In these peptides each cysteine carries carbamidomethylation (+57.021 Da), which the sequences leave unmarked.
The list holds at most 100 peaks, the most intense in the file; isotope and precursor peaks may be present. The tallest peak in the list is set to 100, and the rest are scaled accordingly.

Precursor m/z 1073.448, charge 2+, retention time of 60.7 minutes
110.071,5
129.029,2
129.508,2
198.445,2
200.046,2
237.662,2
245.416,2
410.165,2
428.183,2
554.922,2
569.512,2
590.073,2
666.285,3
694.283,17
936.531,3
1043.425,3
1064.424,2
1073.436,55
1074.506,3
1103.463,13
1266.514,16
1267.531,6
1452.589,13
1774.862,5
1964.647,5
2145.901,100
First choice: [-17.0265]-QTNTEHWYGYEYTGNSGR (confidence 60%)
Marked peaks: imm. H = 110.071, b4-H2O = 410.165, b4 = 428.183, a6 = 666.285, b6 = 694.283, b8 = 1043.425, parent-H2O++ = 1064.424, y10 = 1103.463, y11 = 1266.514, y12 = 1452.589

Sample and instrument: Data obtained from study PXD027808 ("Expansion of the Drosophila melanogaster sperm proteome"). The sample comes from Drosophila melanogaster. Recorded for this sample: strain: w1118; material: sperm from seminal vesicles; time: 7 days old; medium: cornmeal medium. The digesting enzyme was trypsin. What were the spectra measured on? Q Exactive.